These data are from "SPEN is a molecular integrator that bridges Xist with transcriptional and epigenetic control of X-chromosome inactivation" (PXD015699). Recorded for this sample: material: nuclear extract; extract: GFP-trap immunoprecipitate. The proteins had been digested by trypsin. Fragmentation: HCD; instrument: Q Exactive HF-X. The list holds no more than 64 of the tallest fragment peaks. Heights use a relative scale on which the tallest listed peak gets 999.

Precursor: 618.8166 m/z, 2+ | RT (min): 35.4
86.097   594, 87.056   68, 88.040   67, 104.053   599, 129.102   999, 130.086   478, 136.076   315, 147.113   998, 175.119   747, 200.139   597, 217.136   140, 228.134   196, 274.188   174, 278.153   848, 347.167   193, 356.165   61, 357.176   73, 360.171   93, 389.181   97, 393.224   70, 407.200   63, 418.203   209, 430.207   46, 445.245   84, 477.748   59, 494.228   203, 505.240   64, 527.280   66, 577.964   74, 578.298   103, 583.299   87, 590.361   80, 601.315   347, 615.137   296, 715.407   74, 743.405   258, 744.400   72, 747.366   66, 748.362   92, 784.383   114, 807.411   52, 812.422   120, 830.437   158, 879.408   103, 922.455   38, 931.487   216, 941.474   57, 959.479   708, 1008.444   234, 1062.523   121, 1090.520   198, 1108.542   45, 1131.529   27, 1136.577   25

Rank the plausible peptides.
ASRDSILSEMK (secure)

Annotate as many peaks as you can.
147.113 = y1, 278.153 = y2, 407.200 = y3, 494.228 = y4, 922.455 = y8, 583.299 = y10++, 430.207 = b4, 743.405 = b7, 830.437 = b8, 959.479 = b9, 1090.520 = b10, 129.102 = y1-H2O, 130.086 = y1-NH3, 389.181 = y3-H2O, 812.422 = b8-H2O, 941.474 = b9-H2O, 715.407 = a7, 931.487 = a9, 1062.523 = a10, 86.097 = L/I immonium, 88.040 = D immonium, 104.053 = M immonium

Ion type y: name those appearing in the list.
y1, y2, y3, y4, y8 and y10.

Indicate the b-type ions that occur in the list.
b4, b7, b8, b9 and b10.

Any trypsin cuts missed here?
The enzyme failed to cut after R3, giving a count of 1.

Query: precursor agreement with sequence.
The expected m/z is 618.8163, making the error +0.5 ppm.